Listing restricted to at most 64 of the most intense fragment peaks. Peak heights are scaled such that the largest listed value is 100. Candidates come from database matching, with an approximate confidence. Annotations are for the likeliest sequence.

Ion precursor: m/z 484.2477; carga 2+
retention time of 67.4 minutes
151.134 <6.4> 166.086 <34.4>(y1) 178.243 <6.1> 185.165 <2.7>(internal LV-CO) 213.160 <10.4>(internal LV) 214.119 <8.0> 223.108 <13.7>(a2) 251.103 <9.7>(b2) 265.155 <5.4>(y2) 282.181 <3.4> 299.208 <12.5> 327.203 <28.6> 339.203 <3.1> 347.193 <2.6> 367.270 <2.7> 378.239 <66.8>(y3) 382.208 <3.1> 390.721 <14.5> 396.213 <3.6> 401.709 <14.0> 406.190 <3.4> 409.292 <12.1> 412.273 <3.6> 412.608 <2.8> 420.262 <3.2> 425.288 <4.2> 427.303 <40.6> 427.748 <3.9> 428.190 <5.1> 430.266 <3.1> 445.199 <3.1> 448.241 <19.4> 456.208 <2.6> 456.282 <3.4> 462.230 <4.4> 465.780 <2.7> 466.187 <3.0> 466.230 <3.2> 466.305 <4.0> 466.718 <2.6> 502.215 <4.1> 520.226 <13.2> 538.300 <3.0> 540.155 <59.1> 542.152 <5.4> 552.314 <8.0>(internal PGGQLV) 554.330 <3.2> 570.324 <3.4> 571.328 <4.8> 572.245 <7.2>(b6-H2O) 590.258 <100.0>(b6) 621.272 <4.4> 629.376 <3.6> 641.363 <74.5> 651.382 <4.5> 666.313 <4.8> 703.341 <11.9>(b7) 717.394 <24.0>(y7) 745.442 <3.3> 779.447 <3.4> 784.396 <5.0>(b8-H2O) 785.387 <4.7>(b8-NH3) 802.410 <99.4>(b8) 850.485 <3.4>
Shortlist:
1) SYPGGQLVF | secure
Modifications: none; Molecular formula: C46H66N10O13; Calculated monoisotopic mass: 966.4811 Da; Mass error: -0.2 ppm; Share of listed intensity explained: 48%; Protein match: Transcription factor Sp2 (SP2, Q02086); Position in protein: 104-112; Protein's organism: Homo sapiens; Measured neutral mass: 966.481 Da; Residues whose order the peaks leave open: S1-Y2, P3-Q6
Likely co-fragmented peptide: GGVLPNIQAV/2 at m/z 484.28, with b3 214.119, b4 327.203, y4 430.266, b6 538.300, y6 641.363, b7 651.382, b8 779.447, b9 850.485

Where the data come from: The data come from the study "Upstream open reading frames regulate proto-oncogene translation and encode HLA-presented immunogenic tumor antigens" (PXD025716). The biological source of the sample is Homo sapiens. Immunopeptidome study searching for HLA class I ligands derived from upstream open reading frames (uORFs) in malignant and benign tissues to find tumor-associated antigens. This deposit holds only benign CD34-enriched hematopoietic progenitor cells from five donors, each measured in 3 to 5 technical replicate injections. Recorded for this sample: material: CD34-enriched hematopoietic progenitor cells from mobilized blood; clinical group: benign (no hematological malignancy); extract: HLA class I peptides (W6/32 immunoaffinity); method: nano-LC-MS/MS, Orbitrap Fusion Lumos, CID, positive. The workflow contained no protease digestion step. Precursors were fragmented using CID.